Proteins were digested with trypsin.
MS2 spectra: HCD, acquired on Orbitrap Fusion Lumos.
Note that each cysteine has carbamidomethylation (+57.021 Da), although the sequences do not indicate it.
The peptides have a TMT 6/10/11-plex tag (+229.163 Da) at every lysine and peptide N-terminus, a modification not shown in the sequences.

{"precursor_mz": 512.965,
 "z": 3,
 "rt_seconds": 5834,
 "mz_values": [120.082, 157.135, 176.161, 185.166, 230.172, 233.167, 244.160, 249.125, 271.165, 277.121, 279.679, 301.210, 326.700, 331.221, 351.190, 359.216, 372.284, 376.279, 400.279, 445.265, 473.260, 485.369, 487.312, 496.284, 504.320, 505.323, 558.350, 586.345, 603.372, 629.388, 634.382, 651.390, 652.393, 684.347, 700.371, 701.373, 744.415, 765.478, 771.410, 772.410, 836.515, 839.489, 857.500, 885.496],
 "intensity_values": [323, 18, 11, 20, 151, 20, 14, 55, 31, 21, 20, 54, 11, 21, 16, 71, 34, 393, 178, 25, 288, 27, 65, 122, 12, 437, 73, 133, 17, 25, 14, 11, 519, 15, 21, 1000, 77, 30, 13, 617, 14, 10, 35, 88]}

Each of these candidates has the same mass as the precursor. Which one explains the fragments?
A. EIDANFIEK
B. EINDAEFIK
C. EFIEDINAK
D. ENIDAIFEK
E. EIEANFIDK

ENIDAIFEK (D).

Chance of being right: 99%
Peak annotations:
701.373	b4
772.410	b5
652.393	y3
505.323	y2
376.279	y1
120.082	immonium F
473.260	b2
230.172	tag ion
586.345	b3
885.496	b6
744.415	a5
558.350	a3
359.216	b1
487.312	y2-H2O
249.125	internal FE-CO
857.500	a6
765.478	y4
445.265	a2
331.221	a1
277.121	internal FE
684.347	b4-NH3
634.382	y3-H2O
836.515	y5
244.160	y2-H2O++
326.700	y3++